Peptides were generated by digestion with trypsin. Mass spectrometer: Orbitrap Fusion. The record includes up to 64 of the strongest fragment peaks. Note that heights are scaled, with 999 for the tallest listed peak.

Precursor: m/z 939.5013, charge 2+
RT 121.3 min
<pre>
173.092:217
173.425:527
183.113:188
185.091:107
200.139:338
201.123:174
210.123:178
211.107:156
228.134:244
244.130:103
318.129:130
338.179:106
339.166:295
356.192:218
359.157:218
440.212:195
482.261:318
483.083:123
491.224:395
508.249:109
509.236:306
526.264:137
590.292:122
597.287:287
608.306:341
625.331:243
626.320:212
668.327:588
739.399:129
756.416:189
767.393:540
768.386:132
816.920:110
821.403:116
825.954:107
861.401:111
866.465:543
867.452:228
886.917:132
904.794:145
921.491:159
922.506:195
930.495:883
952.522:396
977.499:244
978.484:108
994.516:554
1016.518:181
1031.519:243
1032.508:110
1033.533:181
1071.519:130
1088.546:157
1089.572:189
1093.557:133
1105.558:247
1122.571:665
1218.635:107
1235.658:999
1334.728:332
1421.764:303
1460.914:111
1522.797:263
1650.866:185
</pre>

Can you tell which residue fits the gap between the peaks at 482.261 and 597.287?
They sit 115.026 apart, and that matches aspartate (D) (residue mass 115.027).

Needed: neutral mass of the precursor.
M = (m/z − 1.00728) × 2 = 1876.988 Da.

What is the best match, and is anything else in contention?
- QVQTSVLQQVVADSTFK - very high, 99%

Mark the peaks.
a2 at 200.139, b2-H2O at 210.123, b2-NH3 at 211.107, b2 at 228.134, b3-H2O at 338.179, b3-NH3 at 339.166, b3 at 356.192, b4-NH3 at 440.212, y4 at 482.261, b5-H2O at 526.264, y5 at 597.287, b6-H2O at 625.331, b6-NH3 at 626.320, y6 at 668.327, b7-NH3 at 739.399, b7 at 756.416, y7 at 767.393, y8 at 866.465, b8-NH3 at 867.452, parent-H2O^2 at 930.495, y9-NH3 at 977.499, y9 at 994.516, y10-NH3 at 1105.558, y10 at 1122.571, y11-NH3 at 1218.635, y11 at 1235.658, y12 at 1334.728, y13 at 1421.764, y14 at 1522.797, y15 at 1650.866